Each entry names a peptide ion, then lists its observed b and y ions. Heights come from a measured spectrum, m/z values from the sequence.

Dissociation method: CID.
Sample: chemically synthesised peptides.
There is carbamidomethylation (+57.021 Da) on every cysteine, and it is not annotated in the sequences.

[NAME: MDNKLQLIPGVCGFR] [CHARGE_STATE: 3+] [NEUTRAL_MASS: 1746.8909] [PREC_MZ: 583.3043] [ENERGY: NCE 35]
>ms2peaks
[175.119:1] <y1>
[245.110:1] <b4^2>
[247.075:1] <b2>
[270.123:1] <y4^2>
[319.658:1] <y5^2>
[322.187:1] <y2>
[348.168:1] <y6^2>
[361.118:1] <b3>
[365.681:1] <b6^2>
[379.209:1] <y3>
[396.695:93] <y7^2>
[422.223:13] <b7^2>
[453.237:3] <y8^2>
[478.765:89] <b8^2>
[489.213:2] <b4>
[527.292:3] <b9^2>
[539.240:4] <y4>
[573.808:10] <y10^2>
[602.297:1] <b5>
[605.337:2] <b11^2>
[630.350:1] <y11^2>
[638.308:2] <y5>
[685.352:1] <b12^2>
[695.329:4] <y6>
[713.863:1] <b13^2>
[730.355:2] <b6>
[751.419:3] <y13^2>
[787.397:1] <b14^2>
[792.382:100] <y7>
[808.932:3] <y14^2>
[843.439:20] <b7>
[905.466:2] <y8>
[956.523:35] <b8>
[1018.550:1] <y9>
[1053.576:1] <b9>
[1110.598:1] <b10>

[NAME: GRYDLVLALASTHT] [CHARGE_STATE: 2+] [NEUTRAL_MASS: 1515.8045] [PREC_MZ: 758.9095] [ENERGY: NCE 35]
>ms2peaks
[257.124:8] <y2>
[358.172:4] <y3>
[377.193:3] <b3>
[407.227:1] <y8^2>
[409.232:3] <b7^2>
[445.204:8] <y4>
[492.220:18] <b4>
[501.293:7] <b9^2>
[513.303:3] <y10^2>
[516.241:16] <y5>
[536.811:8] <b10^2>
[580.327:2] <b11^2>
[605.304:11] <b5>
[629.325:22] <y6>
[652.348:5] <y12^2>
[699.380:100] <b13^2>
[700.362:58] <y7>
[704.373:12] <b6>
[813.446:5] <y8>
[817.457:12] <b7>
[888.494:13] <b8>
[912.515:3] <y9>
[1001.578:24] <b9>
[1025.599:8] <y10>
[1072.615:23] <b10>
[1140.626:3] <y11>
[1159.647:8] <b11>
[1260.695:18] <b12>
[1303.689:4] <y12>
[1397.754:1] <b13>

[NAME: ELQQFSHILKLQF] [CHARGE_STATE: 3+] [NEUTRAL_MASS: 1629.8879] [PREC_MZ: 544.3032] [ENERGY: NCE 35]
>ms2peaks
[166.086:5] <y1>
[243.134:2] <b2>
[268.166:1] <y4^2>
[294.145:1] <y2>
[324.708:1] <y5^2>
[371.193:2] <b3>
[381.250:1] <y6^2>
[407.229:1] <y3>
[449.779:11] <y7^2>
[492.251:1] <b8^2>
[493.295:29] <y8^2>
[499.251:1] <b4>
[535.324:6] <y4>
[548.793:1] <b9^2>
[566.829:47] <y9^2>
[612.840:1] <b10^2>
[630.859:100] <y10^2>
[646.320:1] <b5>
[648.408:5] <y5>
[669.382:1] <b11^2>
[694.888:29] <y11^2>
[733.352:5] <b6>
[733.412:5] <b12^2>
[751.430:1] <y12^2>
[761.492:2] <y6>
[870.410:1] <b7>
[898.551:1] <y7>
[983.495:1] <b8>
[985.583:1] <y8>
[1096.579:1] <b9>
[1132.651:1] <y9>

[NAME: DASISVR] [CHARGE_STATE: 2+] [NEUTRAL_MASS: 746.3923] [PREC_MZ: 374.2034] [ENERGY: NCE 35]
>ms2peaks
[175.119:4] <y1>
[187.071:30] <b2>
[237.655:2] <y4^2>
[274.103:23] <b3>
[274.187:23] <y2>
[281.171:6] <y5^2>
[316.690:2] <y6^2>
[361.219:73] <y3>
[387.187:7] <b4>
[474.219:38] <b5>
[474.303:38] <y4>
[561.336:100] <y5>
[573.288:1] <b6>
[632.373:1] <y6>

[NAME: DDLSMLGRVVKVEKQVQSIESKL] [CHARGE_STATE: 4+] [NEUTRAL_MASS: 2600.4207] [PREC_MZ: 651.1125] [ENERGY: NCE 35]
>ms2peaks
[231.061:10] <b2>
[260.197:6] <y2>
[295.181:1] <y5^2>
[344.145:14] <b3>
[347.229:39] <y3>
[387.228:1] <y10^3>
[402.727:1] <y7^2>
[405.557:1] <b11^3>
[430.242:1] <y11^3>
[431.177:20] <b4>
[438.580:1] <b12^3>
[444.716:11] <b8^2>
[452.261:1] <y8^2>
[463.265:2] <y12^3>
[476.271:10] <y4>
[494.250:7] <b9^2>
[505.963:11] <y13^3>
[516.290:5] <y9^2>
[524.292:2] <b14^3>
[538.986:7] <y14^3>
[562.218:10] <b5>
[580.338:12] <y10^2>
[589.356:26] <y5>
[600.001:14] <b16^3>
[642.687:24] <b17^3>
[643.049:15] <y17^3>
[644.859:1] <y11^2>
[657.366:12] <b12^2>
[671.698:10] <b18^3>
[675.302:21] <b6>
[676.388:40] <y6>
[680.744:29] <y18^3>
[694.393:53] <y12^2>
[721.887:15] <b13^2>
[724.424:29] <y19^3>
[732.323:6] <b7>
[752.407:56] <b20^3>
[758.441:57] <y13^2>
[781.418:52] <b21^3>
[785.935:48] <b14^2>
[791.130:100] <y21^3>
[804.446:19] <y7>
[807.975:14] <y14^2>
[849.964:11] <b15^2>
[857.509:6] <y15^2>
[888.424:7] <b8>
[899.498:24] <b16^2>
[903.515:11] <y8>
[935.560:1] <y16^2>
[963.527:21] <b17^2>
[964.070:21] <y17^2>
[987.493:18] <b9>
[1007.044:11] <b18^2>
[1020.612:3] <y18^2>
[1031.573:7] <y9>
[1063.586:16] <b19^2>
[1086.561:28] <b10>
[1128.107:18] <b20^2>
[1129.649:4] <y20^2>
[1159.668:2] <y10>
[1171.623:11] <b21^2>
[1214.656:2] <b11>
[1235.670:1] <b22^2>
[1243.704:1] <y22^2>
[1288.711:1] <y11>
[1313.725:1] <b12>
[1387.779:1] <y12>
[1442.767:1] <b13>
[1570.862:1] <b14>
[1714.011:1] <y15>
[1797.989:1] <b16>

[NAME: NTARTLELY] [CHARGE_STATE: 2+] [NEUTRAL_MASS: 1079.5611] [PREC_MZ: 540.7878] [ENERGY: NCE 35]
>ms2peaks
[182.081:40] <y1>
[216.098:12] <b2>
[222.122:1] <b4^2>
[287.135:2] <b3>
[295.165:45] <y2>
[329.188:1] <b6^2>
[393.709:8] <b7^2>
[397.724:1] <y6^2>
[424.208:14] <y3>
[433.243:5] <y7^2>
[443.236:9] <b4>
[450.251:98] <b8^2>
[483.766:3] <y8^2>
[537.292:1] <y4>
[544.284:1] <b5>
[638.340:5] <y5>
[657.368:34] <b6>
[786.410:80] <b7>
[794.441:11] <y6>
[865.478:25] <y7>
[899.495:100] <b8>
[966.525:1] <y8>

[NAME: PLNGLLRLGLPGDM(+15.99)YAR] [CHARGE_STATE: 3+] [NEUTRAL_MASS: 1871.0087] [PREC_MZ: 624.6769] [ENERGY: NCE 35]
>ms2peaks
[205.113:1] <y3^2>
[211.144:5] <b2>
[246.156:1] <y2>
[325.187:4] <b3>
[382.208:1] <b4>
[382.742:2] <b7^2>
[409.219:1] <y3>
[413.182:37] <y7^2>
[439.285:2] <b8^2>
[467.795:9] <b9^2>
[469.724:3] <y8^2>
[495.293:3] <b5>
[498.234:1] <y9^2>
[524.337:10] <b10^2>
[556.255:5] <y4>
[572.864:3] <b11^2>
[601.374:4] <b12^2>
[608.377:4] <b6>
[632.827:3] <y11^2>
[658.888:5] <b13^2>
[671.282:2] <y5>
[689.369:13] <y12^2>
[728.303:5] <y6>
[732.406:2] <b14^2>
[745.911:6] <y13^2>
[764.478:4] <b7>
[774.422:22] <y14^2>
[813.937:3] <b15^2>
[825.356:24] <y7>
[831.443:100] <y15^2>
[849.456:2] <b16^2>
[877.562:2] <b8>
[887.985:16] <y16^2>
[934.583:4] <b9>
[938.440:1] <y8>
[995.461:1] <y9>
[1047.667:14] <b10>
[1108.546:1] <y10>
[1144.720:1] <b11>
[1316.769:1] <b13>

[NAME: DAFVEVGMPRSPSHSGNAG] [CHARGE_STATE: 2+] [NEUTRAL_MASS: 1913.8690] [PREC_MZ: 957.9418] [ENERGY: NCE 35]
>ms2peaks
[318.141:1] <y4>
[334.140:6] <b3>
[405.173:3] <y5>
[407.178:1] <y9^2>
[433.208:4] <b4>
[485.228:1] <y10^2>
[533.755:1] <y11^2>
[542.232:5] <y6>
[562.251:9] <b5>
[595.287:1] <b11^2>
[599.275:1] <y12^2>
[627.786:3] <y13^2>
[629.264:2] <y7>
[661.319:5] <b6>
[677.320:9] <y14^2>
[687.330:1] <b13^2>
[718.341:15] <b7>
[726.317:8] <y8>
[741.841:12] <y15^2>
[755.859:7] <b14^2>
[791.376:10] <y16^2>
[799.375:9] <b15^2>
[813.349:7] <y9>
[827.886:7] <b16^2>
[849.381:11] <b8>
[864.910:10] <y17^2>
[884.907:31] <b17^2>
[900.428:20] <y18^2>
[920.426:29] <b18^2>
[946.434:1] <b9>
[969.450:3] <y10>
[1066.502:100] <y11>
[1102.535:7] <b10>
[1189.567:11] <b11>
[1197.543:14] <y12>
[1254.564:60] <y13>
[1286.620:1] <b12>
[1353.633:18] <y14>
[1373.652:7] <b13>
[1482.675:13] <y15>
[1510.711:10] <b14>
[1581.744:2] <y16>
[1597.743:1] <b15>
[1654.764:1] <b16>

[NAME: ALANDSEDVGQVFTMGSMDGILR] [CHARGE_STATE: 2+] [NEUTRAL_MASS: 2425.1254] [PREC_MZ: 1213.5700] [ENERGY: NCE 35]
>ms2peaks
[401.287:1] <y3>
[458.309:14] <y4>
[485.235:3] <b5>
[572.267:1] <b6>
[573.336:7] <y5>
[614.297:2] <y11^2>
[663.831:1] <y12^2>
[701.310:4] <b7>
[704.376:10] <y6>
[756.371:1] <y14^2>
[791.408:14] <y7>
[805.905:1] <y15^2>
[816.337:9] <b8>
[848.429:89] <y8>
[863.419:1] <y16^2>
[915.405:18] <b9>
[927.940:3] <y17^2>
[971.456:2] <y18^2>
[972.427:4] <b10>
[979.470:35] <y9>
[1028.969:4] <y19^2>
[1080.518:74] <y10>
[1100.485:17] <b11>
[1121.509:9] <y21^2>
[1199.554:29] <b12>
[1227.586:100] <y11>
[1326.654:57] <y12>
[1346.622:34] <b13>
[1447.670:9] <b14>
[1454.713:13] <y13>
[1511.734:100] <y14>
[1578.710:25] <b15>
[1610.803:26] <y15>
[1635.732:4] <b16>
[1722.764:6] <b17>
[1725.830:17] <y16>
[1853.804:4] <b18>
[1854.872:4] <y17>
[1941.904:9] <y18>
[1968.831:10] <b19>

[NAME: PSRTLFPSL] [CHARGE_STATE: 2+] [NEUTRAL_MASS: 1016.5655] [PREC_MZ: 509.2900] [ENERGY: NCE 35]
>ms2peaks
[185.092:9] <b2>
[219.134:5] <y2>
[278.166:1] <b5^2>
[316.187:55] <y3>
[341.193:1] <b3>
[351.700:3] <b6^2>
[400.227:23] <b7^2>
[417.248:1] <y7^2>
[442.241:1] <b4>
[443.743:22] <b8^2>
[460.764:1] <y8^2>
[463.255:13] <y4>
[555.325:17] <b5>
[576.339:1] <y5>
[677.387:1] <y6>
[702.393:100] <b6>
[799.446:1] <b7>
[833.488:1] <y7>
[886.478:3] <b8>
[920.520:2] <y8>

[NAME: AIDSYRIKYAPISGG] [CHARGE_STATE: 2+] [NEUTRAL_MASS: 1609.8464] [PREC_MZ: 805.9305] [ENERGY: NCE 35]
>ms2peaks
[300.155:1] <b3>
[333.177:1] <y4>
[387.187:1] <b4>
[410.222:1] <b7^2>
[430.230:44] <y5>
[453.258:1] <y9^2>
[474.269:1] <b8^2>
[501.267:20] <y6>
[531.309:1] <y10^2>
[550.251:1] <b5>
[555.801:1] <b9^2>
[591.319:3] <b10^2>
[612.840:2] <y11^2>
[639.846:3] <b11^2>
[656.356:43] <y12^2>
[664.330:8] <y7>
[696.388:22] <b12^2>
[706.352:17] <b6>
[713.870:9] <y13^2>
[739.904:14] <b13^2>
[768.414:8] <b14^2>
[770.412:3] <y14^2>
[792.425:8] <y8>
[819.436:14] <b7>
[905.509:4] <y9>
[947.531:46] <b8>
[1061.610:5] <y10>
[1110.594:34] <b9>
[1181.631:100] <b10>
[1224.674:2] <y11>
[1278.684:1] <b11>
[1311.706:1] <y12>
[1391.768:2] <b12>
[1426.733:4] <y13>

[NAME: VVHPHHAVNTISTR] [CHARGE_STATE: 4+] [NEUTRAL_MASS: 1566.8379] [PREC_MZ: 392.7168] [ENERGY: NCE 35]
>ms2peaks
[175.119:1] <y1>
[182.103:1] <y3^2>
[199.144:2] <b2>
[217.132:1] <b4^2>
[236.463:1] <b6^3>
[238.645:1] <y4^2>
[276.167:3] <y2>
[285.661:1] <b5^2>
[289.169:1] <y5^2>
[293.165:1] <b8^3>
[331.179:1] <b9^3>
[333.517:1] <y9^3>
[336.203:5] <b3>
[346.190:1] <y6^2>
[354.190:11] <b6^2>
[363.199:72] <y3>
[364.861:14] <b10^3>
[379.204:8] <y10^3>
[389.709:1] <b7^2>
[402.556:90] <b11^3>
[411.555:1] <y11^3>
[431.567:6] <b12^3>
[433.256:1] <b4>
[439.243:2] <b8^2>
[457.241:1] <y12^3>
[476.283:2] <y4>
[490.264:1] <y13^3>
[496.265:7] <b9^2>
[499.773:1] <y9^2>
[546.789:100] <b10^2>
[568.302:1] <y10^2>
[570.315:1] <b5>
[577.330:1] <y5>
[603.331:3] <b11^2>
[685.358:1] <y12^2>
[778.411:1] <b7>
[877.479:1] <b8>

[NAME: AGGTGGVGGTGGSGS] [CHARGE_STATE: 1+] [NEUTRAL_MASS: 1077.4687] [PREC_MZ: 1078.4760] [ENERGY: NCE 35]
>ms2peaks
[364.146:3] <y5>
[401.178:2] <b6>
[465.194:11] <y6>
[500.246:6] <b7>
[522.215:13] <y7>
[557.268:3] <b8>
[579.237:100] <y8>
[614.289:2] <b9>
[678.305:17] <y9>
[715.337:12] <b10>
[735.327:23] <y10>
[772.358:4] <b11>
[792.348:52] <y11>
[829.380:8] <b12>
[893.396:19] <y12>
[916.412:18] <b13>
[950.417:64] <y13>
[973.433:17] <b14>
[1007.439:8] <y14>